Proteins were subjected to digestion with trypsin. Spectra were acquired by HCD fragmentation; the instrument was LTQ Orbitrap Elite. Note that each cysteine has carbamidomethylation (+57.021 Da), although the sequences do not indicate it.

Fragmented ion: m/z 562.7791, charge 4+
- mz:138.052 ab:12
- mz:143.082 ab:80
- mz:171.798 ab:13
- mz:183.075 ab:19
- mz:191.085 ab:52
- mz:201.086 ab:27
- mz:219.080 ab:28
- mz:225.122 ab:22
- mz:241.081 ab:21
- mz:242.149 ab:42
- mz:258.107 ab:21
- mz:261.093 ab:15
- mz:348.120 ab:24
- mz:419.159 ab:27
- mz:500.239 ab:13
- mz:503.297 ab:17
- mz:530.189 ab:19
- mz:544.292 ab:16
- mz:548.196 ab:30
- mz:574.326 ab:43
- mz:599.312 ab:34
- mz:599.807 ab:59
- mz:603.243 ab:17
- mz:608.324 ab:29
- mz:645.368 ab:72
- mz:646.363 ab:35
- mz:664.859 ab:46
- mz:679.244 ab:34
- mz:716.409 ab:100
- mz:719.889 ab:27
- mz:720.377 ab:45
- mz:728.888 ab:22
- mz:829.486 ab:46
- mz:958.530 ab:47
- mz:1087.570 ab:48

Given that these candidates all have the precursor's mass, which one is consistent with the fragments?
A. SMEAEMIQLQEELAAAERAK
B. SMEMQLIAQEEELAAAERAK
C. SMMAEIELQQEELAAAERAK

The answer is SMEAEMIQLQEELAAAERAK, option A.

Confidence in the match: near certain
Matched peaks:
143.08  int(AA)
183.08  int(EA-H2O)
191.09  a2
201.09  int(EA)
219.08  b2
242.15  int(IQ)
258.11  int(QE)
348.12  b3
419.16  b4
503.30  y4
530.19  b5-H2O
544.29  y10^2+
548.20  b5
574.33  y5
599.31  y11-H2O^2+
599.81  y11-NH3^2+
608.32  y11^2+
645.37  y6
664.86  y12^2+
679.24  b6
716.41  y7
719.89  y13-H2O^2+
720.38  y13-NH3^2+
728.89  y13^2+
829.49  y8
958.53  y9
1087.57  y10